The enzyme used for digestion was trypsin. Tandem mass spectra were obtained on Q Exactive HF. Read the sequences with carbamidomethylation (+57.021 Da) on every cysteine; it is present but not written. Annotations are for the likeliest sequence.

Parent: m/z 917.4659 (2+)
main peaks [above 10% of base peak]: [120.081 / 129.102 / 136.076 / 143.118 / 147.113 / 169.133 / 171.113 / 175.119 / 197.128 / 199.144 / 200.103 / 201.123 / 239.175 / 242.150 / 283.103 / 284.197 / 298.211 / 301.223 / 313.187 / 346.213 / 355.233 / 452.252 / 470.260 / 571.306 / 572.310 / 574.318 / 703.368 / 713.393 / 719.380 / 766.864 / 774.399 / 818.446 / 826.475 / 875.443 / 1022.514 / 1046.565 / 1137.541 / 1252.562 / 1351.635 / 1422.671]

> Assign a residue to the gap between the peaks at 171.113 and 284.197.
Difference 113.084, in line with leucine or isoleucine (L/I) (residue mass 113.084).

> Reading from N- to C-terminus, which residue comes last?
Lysine, symbol K.

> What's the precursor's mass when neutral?
By the relation M = (m/z − 1.00728) × 2, M is 1832.917 Da.

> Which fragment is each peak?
[(147.113, "y1 +K"), (574.318, "y5"), (703.368, "y6 +E"), (774.399, "y7 +A"), (875.443, "y8 +T"), (1022.514, "y9 +F"), (1137.541, "y10 +D"), (1252.562, "y11 +D"), (1351.635, "y12 +V"), (1422.671, "y13 +A"), (171.113, "b2 +GL"), (284.197, "b3 +L"), (129.102, "y1-18"), (766.864, "y14-18(2+)"), (143.118, "a2"), (200.103, "QA internal"), (242.150, "LQ internal"), (313.187, "LQA internal"), (355.233, "LLQ internal"), (120.081, "imm F")]

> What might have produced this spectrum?
GLLQAVDDFTAEAQLDK
Confidence: 99%
Runners-up: nothing close